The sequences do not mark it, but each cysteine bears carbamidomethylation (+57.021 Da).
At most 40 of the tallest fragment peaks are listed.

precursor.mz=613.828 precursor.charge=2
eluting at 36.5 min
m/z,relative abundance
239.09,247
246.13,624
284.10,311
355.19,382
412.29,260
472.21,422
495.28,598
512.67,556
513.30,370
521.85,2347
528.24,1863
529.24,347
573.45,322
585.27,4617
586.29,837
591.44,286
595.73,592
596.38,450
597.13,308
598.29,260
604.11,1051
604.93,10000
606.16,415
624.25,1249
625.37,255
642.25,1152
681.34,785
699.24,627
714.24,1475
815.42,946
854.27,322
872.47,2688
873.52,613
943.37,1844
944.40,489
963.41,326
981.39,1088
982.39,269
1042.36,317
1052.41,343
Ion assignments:
y2 246.13
y5 528.24
y6 585.27
y7 714.24
y8 815.42
y9 872.47
y10 943.37
y10++ 472.21
y11 1042.36
y11++ 521.85
b3 284.10
b4 355.19
b5 412.29
b6 513.30
b7 642.25
b8 699.24
b11 981.39
b12 1052.41
y9-H2O 854.27
b6-H2O 495.28
b7-H2O 624.25
b8-H2O 681.34
b11-H2O 963.41
precursor-H2O++ 604.93
y5 M+1 529.24
y6 M+1 586.29
b7-H2O M+1 625.37
y9 M+1 873.52
y10 M+1 944.40
b11 M+1 982.39
Top hit: IAVAGTEGPGQAR (99%)
Theoretical neutral mass: 1225.6415 Da
Share of listed intensity explained: 89%
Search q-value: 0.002
From protein: Protein bassoon (Bsn, O88778)
Protein positions: 2505-2517
Species: Rattus norvegicus
Precursor neutral mass: 1225.641 Da
Specificity: one end was not made by the enzyme
Residues the ladder does not order: I1-A2, P9-Q11

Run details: Species in the dataset: Mus musculus and Rattus norvegicus. Conditions of this sample: material: brain plasma membrane-enriched fraction; extract: solubilised in ComplexioLyte CL-91. The digest was prepared with trypsin. Low-resolution MS/MS; allow 0.5 m/z on fragment masses.